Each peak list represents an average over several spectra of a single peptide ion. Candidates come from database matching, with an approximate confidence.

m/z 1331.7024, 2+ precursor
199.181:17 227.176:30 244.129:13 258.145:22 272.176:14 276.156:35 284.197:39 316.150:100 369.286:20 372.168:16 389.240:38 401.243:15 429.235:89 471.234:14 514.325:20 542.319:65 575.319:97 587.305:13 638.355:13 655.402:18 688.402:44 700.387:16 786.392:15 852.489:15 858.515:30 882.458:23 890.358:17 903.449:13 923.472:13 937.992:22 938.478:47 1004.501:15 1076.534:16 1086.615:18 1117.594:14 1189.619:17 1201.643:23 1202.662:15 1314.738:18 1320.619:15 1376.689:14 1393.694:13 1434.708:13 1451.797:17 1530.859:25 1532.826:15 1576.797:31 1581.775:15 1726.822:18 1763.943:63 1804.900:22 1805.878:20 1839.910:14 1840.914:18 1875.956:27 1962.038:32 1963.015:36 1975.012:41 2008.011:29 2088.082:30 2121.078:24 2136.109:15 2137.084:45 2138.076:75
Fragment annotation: 316.150 = b3 | 575.319 = y4 | 429.235 = b4 | 542.319 = b5 | 1763.943 = y15 | 938.478 = b17++ | 688.402 = y5 | 1975.012 = b18 | 284.197 = int AVI | 389.240 = y3 | 276.156 = y2 | 1576.797 = b14 | 2088.082 = b19 | 858.515 = y7 | 227.176 = int LL | 2008.011 = y17 | 1875.956 = b17 | 2121.078 = y18 | 882.458 = y15++ | 1201.643 = y10 | 258.145 = y2-H2O | 937.992 = y16-H2O++ | 1804.900 = b16 | 1805.878 = b16 iso1 | 514.325 = a5 | 1314.738 = y11 | 1086.615 = y9 | 655.402 = b6 | 1451.797 = y12 | 199.181 = int LL-CO | 1202.662 = y10 iso1 | 1004.501 = y17++ | 401.243 = a4 | 1117.594 = y19++
Ranked matches: {"SDLLLLDEPTNHLDLDAVIWLEK": "confident, 99%"}
Modifications: none | Calculated monoisotopic mass: 2661.3901 Da | Share of listed intensity explained: 66% | Organism: Escherichia coli | Order not shown by the fragments: S1-L3, D7-E8, P9-N11, L15-D16, E22-K23

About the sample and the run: The sample material stems from Escherichia coli. Fragmentation technique: HCD.